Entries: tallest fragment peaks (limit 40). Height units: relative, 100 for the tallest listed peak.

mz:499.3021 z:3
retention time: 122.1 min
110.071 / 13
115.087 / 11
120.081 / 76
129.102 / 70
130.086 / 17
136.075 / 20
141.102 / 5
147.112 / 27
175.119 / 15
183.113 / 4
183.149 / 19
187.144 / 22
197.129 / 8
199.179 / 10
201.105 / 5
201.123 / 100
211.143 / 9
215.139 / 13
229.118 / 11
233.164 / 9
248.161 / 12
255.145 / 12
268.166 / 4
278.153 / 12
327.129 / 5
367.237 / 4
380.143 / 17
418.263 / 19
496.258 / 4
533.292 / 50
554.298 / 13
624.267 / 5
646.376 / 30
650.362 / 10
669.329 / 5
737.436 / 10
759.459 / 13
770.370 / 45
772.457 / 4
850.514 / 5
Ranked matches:
- IKPLGPMLLN(deam)GLTK (probable)
Mods: deamidation on N10 | Theoretical neutral mass: 1494.8844 Da | Error: +0.1 ppm | Backbone bonds with an ion: 6 of 13 | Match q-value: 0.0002 | Source protein: Proteasome adapter and scaffold protein ECM29 (Ecpas, Q6PDI5) | Observed mass: 1494.884 Da
Identified fragments: 147.112 -> y1+, 248.161 -> y2+, 418.263 -> y4+, 533.292 -> y5+, 646.376 -> y6+, 759.459 -> y7+, 737.436 -> b7+, 850.514 -> b8+, 129.102 -> y1-H2O+, 130.086 -> y1-NH3+, 201.123 -> y4-NH3++, 268.166 -> int(PLG), 496.258 -> int(PLGPM)

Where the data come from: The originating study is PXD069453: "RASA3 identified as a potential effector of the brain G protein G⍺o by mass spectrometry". The material is from Mus musculus. The sample: material: whole brain lysate immunoprecipitate; treatment: anti-Gαo IP, GTPγS; dose: 100 µM nucleotide; extract: gel plug in-gel tryptic digest. Proteins were proteolysed with trypsin. Instrument and fragmentation method: Q Exactive Plus, HCD.